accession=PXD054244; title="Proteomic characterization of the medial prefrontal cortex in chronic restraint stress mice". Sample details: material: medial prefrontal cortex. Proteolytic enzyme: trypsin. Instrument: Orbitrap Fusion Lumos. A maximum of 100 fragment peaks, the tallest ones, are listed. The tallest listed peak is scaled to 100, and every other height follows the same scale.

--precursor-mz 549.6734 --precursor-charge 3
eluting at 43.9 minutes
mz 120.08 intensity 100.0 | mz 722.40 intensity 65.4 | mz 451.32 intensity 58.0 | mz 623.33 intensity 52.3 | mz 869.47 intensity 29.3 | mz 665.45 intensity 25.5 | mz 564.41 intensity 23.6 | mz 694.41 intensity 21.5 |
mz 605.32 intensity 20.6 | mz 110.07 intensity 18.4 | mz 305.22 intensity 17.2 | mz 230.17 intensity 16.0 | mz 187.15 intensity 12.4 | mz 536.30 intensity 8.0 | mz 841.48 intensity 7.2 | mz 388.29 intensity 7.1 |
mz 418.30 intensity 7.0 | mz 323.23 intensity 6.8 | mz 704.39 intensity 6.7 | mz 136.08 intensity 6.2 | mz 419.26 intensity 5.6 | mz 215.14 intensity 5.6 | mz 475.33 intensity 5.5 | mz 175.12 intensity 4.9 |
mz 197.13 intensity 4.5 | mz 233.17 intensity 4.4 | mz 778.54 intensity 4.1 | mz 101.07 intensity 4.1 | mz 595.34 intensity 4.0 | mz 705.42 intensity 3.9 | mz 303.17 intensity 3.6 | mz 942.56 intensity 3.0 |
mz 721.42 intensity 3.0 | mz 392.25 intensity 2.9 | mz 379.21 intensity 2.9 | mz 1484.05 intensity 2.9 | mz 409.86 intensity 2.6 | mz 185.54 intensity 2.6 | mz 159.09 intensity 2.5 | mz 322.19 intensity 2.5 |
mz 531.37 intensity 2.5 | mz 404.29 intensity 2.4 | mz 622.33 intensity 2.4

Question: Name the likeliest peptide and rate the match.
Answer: [TMTpro]-SSGSVFITLK[TMTpro], probability 0.99

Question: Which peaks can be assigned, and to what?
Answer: 120.08 immonium F, 187.15 int. IT-CO, 197.13 int. IT-H2O, 215.14 int. IT, 305.22 cleaved tag, 392.25 b1, 419.26 y9+++, 451.32 y1, 536.30 b3, 564.41 y2, 595.34 a4, 605.32 b4-H2O, 623.33 b4, 665.45 y3, 694.41 a5, 704.39 b5-H2O, 722.40 b5, 778.54 y4, 841.48 a6, 869.47 b6